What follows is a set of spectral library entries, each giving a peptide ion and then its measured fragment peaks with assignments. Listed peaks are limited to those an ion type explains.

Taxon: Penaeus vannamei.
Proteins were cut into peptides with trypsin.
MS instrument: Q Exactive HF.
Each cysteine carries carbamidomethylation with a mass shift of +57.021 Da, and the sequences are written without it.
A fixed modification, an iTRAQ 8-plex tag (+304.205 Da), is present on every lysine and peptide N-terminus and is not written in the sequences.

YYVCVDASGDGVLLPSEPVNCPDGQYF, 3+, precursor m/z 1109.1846
129.102,0.157(int GV-CO) 136.076,0.950(imm. Y) 157.097,0.141(int GV) 213.087,0.182(int PD) 275.080,0.178(int NC)
296.124,0.323(int PSE-H2O) 311.171,0.251(int PVN) 314.134,0.340(int PSE) 317.109,0.365(int SGDG) 329.148,0.450(y_2)
375.133,0.200(int CVD) 398.166,0.543(int PDGQ) 468.270,0.820(b_1) 471.202,0.232(int PVNC) 510.257,0.167(int PSEPV)
561.229,0.209(int PDGQY) 624.300,0.177(int PSEPVN) 631.333,0.658(b_2) 683.284,0.170(int PVNCPD) 726.304,0.466(y_6)
730.403,1.000(b_3) 886.337,0.199(y_7) 890.435,0.491(b_4) 989.500,0.472(b_5) 1104.525,0.511(b_6)
1175.567,0.471(b_7) 1196.506,0.196(y_10) 1262.600,0.154(b_8) 1434.645,0.174(b_10) 1491.665,0.385(b_11)
1509.637,0.145(y_13) 1510.635,0.164(y_13 13C) 1590.741,0.205(b_12)
Confidence: 99%

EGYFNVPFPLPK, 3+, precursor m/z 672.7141
102.055,0.053(imm. E) 136.076,0.362(imm. Y) 183.149,0.323(int PL-CO) 211.144,0.182(int PL) 217.134,0.288(int PF-CO)
245.128,0.201(int PF) 262.119,0.103(int FN) 274.686,0.330(y_2 2+) 305.208,0.167(cleaved tag) 342.181,0.051(int PFP)
379.756,0.066(y_4 2+) 434.250,0.141(b_1) 451.314,0.418(y_1) 491.273,0.115(b_2) 548.366,1.000(y_2)
626.336,0.092(a_3) 654.336,0.307(b_3) 758.504,0.304(y_4) 801.404,0.149(b_4) 915.446,0.642(b_5)
986.514,0.061(a_6) 1002.627,0.093(y_6) 1014.514,0.250(b_6) 1258.632,0.043(b_8)
Confidence: 99%